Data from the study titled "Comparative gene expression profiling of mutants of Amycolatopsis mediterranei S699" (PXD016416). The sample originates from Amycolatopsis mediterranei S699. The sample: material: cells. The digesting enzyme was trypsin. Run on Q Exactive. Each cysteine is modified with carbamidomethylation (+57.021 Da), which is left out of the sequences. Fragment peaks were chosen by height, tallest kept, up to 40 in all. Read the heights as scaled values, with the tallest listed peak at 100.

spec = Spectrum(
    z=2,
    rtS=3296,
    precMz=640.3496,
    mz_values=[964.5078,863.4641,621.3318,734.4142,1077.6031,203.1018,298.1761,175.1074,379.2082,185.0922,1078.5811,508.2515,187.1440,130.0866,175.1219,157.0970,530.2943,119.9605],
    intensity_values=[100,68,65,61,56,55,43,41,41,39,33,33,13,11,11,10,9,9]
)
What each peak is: y1 (175.1219) | y3 (379.2082) | y4 (508.2515) | y5 (621.3318) | y6 (734.4142) | y7 (863.4641) | y8 (964.5078) | y9 (1077.6031) | b2 (203.1018) | y9-H2O++ (530.2943) | b2-H2O (185.0922) | b3-H2O (298.1761) | a2 (175.1074)
Leading candidate: TTLTEILEGFR (high)
Monoisotopic mass: 1278.6820 Da | Intensity explained: 89% | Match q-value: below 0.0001 | Protein: Multidrug ABC transporter ATPase (RAM_27560, A0A9R0UAI6) | Protein positions: 46-56 | Protein's organism: Amycolatopsis mediterranei | Measured neutral mass: 1278.685 Da